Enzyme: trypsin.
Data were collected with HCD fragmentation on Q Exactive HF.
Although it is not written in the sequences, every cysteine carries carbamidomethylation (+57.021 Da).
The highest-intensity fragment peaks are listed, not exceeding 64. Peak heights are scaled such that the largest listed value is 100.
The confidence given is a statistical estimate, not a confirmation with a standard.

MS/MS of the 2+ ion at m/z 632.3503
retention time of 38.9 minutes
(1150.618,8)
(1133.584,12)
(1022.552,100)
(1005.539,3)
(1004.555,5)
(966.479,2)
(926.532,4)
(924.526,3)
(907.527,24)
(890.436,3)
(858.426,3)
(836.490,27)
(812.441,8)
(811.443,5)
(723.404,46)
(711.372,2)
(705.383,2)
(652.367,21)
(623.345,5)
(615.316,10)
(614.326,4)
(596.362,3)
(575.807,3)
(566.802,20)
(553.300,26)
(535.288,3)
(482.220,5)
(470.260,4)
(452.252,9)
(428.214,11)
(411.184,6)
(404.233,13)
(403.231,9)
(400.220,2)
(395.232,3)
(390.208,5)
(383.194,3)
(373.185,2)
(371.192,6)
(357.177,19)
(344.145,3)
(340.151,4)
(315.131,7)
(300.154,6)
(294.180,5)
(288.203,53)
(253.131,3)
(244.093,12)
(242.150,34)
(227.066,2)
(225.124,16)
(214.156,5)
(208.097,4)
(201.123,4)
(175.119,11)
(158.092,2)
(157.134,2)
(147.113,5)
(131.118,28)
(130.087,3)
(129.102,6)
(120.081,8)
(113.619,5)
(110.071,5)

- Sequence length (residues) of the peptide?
  Residue count: 12.

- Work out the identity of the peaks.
  147.113 → y1
294.180 → y2
395.232 → y3
452.252 → y4
553.300 → y5
652.367 → y6
723.404 → y7
836.490 → y8
907.527 → y9
1022.552 → y10
1150.618 → y11
575.807 → y11++
242.150 → b2
357.177 → b3
428.214 → b4
812.441 → b8
129.102 → y1-H2O
130.087 → y1-NH3
535.288 → y5-H2O
705.383 → y7-H2O
1004.555 → y10-H2O
1133.584 → y11-NH3
566.802 → y11-H2O++
225.124 → b2-NH3
340.151 → b3-NH3
411.184 → b4-NH3
214.156 → a2
400.220 → a4
623.345 → parent-H2O++
201.123 → internal VT
244.093 → internal QD
300.154 → internal DAL
315.131 → internal QDA
371.192 → internal DALA
120.081 → imm(F)

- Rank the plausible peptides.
  IQDALAVTGTFK
Confidence: 99%

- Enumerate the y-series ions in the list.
  y1, y2, y3, y4, y5, y6, y7, y8, y9, y10 and y11.

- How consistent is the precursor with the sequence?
  Expected m/z 632.3508; deviation -0.8 ppm.

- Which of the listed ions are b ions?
  b2, b3, b4 and b8.